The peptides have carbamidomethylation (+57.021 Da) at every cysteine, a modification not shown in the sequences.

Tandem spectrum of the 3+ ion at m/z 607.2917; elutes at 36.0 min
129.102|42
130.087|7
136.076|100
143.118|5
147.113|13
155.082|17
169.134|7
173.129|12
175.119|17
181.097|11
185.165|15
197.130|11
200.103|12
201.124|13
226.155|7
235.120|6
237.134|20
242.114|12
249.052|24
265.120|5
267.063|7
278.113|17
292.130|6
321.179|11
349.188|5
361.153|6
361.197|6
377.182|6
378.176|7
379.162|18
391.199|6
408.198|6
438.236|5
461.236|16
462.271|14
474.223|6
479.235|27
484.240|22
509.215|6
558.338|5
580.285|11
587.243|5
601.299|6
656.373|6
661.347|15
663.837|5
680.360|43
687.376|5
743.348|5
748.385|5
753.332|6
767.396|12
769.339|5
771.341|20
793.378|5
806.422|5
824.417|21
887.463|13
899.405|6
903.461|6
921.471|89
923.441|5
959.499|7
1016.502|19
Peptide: VHGNAEYQPGSPVYSSK 0.99
Chemical formula: C80H118N22O27
Theoretical neutral mass: 1818.8537 Da
Precursor error: -0.2 ppm
Matched intensity: 61%
Species: Homo sapiens
Precursor neutral mass: 1818.853 Da
Peaks accounted for: 129.102 [y1-H2O] | 130.087 [y1-NH3] | 136.076 [imm. Y] | 147.113 [y1] | 155.082 [internal PG] | 169.134 [internal PV-CO] | 197.130 [internal PV] | 237.134 [b2] | 242.114 [internal PGS] | 292.130 [internal YQ] | 321.179 [y3] | 408.198 [b4] | 438.236 [internal PGSPV] | 461.236 [y9++] | 479.235 [b5] | 484.240 [y4] | 601.299 [internal PGSPVY] | 680.360 [y6] | 743.348 [a7] | 753.332 [b7-H2O] | 767.396 [y7] | 771.341 [b7] | 824.417 [y8] | 899.405 [b8] | 903.461 [y9-H2O] | 921.471 [y9]

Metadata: Biological source: Homo sapiens. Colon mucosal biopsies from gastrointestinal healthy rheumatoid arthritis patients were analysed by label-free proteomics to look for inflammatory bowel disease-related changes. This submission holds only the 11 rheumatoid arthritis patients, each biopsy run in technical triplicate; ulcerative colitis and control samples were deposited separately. Recorded for this sample: material: colon mucosa biopsy; clinical group: rheumatoid arthritis, gastrointestinal healthy; method: label-free LC-MS/MS, Q Exactive Plus, positive DDA. The peptide ions were fragmented by HCD.